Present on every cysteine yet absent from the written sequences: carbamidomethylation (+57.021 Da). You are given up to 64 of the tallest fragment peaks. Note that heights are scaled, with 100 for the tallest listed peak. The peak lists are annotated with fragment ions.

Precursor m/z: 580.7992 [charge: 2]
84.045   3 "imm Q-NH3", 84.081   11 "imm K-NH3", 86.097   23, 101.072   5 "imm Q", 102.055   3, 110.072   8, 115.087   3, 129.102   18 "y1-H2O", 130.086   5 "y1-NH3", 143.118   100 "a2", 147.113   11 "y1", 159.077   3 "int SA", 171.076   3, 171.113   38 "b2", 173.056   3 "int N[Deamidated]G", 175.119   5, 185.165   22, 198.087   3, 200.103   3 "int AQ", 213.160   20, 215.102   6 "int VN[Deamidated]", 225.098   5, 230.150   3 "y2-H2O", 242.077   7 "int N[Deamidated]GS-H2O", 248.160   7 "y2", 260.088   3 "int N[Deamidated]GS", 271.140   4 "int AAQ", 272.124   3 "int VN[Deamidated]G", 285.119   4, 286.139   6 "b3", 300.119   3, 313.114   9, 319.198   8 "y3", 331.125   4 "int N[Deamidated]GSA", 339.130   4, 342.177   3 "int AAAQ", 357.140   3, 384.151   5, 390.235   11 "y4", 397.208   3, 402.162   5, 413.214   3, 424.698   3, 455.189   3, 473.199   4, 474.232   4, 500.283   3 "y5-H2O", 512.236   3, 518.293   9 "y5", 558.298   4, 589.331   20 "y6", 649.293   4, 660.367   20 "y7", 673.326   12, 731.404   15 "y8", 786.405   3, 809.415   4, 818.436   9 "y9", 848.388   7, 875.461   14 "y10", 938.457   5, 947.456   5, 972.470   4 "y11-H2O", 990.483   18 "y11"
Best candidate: AVN[Deamidated]GSAAAQAATK
ID confidence: 99%
Not ruled out: none found
Monoisotopic mass: 1159.5833 Da | Mass error: +0.5 ppm | Share of listed intensity explained: 66% | From protein: Splicing factor 3B subunit 1 (SF3B1, A0A671YK81) | Organism: Sparus aurata

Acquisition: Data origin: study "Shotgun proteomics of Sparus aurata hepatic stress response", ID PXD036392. This sample is of Sparus aurata origin. Digestion enzyme: trypsin. Data were collected on Q Exactive.